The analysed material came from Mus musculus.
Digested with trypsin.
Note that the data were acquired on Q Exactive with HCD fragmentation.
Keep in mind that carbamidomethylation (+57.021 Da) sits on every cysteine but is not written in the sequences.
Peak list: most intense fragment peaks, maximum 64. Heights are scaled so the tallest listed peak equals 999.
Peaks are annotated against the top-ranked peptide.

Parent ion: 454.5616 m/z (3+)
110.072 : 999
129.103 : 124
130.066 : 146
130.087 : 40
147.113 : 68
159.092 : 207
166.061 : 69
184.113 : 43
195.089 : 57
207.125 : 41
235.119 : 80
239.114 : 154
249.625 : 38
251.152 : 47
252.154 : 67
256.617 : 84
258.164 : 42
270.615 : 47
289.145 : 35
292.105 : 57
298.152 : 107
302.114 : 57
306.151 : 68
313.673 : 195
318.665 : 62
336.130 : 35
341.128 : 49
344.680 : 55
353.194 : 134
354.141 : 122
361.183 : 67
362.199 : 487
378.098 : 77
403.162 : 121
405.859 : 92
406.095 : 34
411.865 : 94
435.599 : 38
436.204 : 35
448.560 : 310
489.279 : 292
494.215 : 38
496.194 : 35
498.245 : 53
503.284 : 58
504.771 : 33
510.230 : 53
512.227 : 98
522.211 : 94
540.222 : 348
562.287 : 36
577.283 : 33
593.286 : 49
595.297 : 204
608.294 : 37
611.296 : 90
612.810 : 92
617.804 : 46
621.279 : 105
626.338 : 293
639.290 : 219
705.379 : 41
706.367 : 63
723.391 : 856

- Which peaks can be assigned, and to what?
  110.072 [imm(H)], 129.103 [y1-H2O], 130.087 [y1-NH3], 147.113 [y1], 159.092 [imm(W)], 195.089 [int(HG)], 207.125 [int(PH-CO)], 235.119 [int(PH)], 239.114 [b2], 270.615 [b4^2], 302.114 [int(DW)], 313.673 [y5^2], 336.130 [b3-H2O], 353.194 [y6-H2O^2], 354.141 [b3], 362.199 [y6^2], 403.162 [int(TDW)], 448.560 [precursor-H2O^3], 489.279 [y4], 504.771 [y8^2], 512.227 [a4], 522.211 [b4-H2O], 540.222 [b4], 562.287 [y9^2], 577.283 [int(PHGRE)], 611.296 [a5], 612.810 [y10^2], 621.279 [b5-H2O], 626.338 [y5], 639.290 [b5], 705.379 [y6-H2O], 706.367 [y6-NH3], 723.391 [y6]

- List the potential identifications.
  1) HTDWVPHGREK (99%)

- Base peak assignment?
  For m/z 110.072, the assignment is imm(H): the immonium ion of histidine.

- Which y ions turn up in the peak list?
  y1, y4, y5, y6, y8, y9 and y10.

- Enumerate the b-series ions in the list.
  b2, b3, b4 and b5.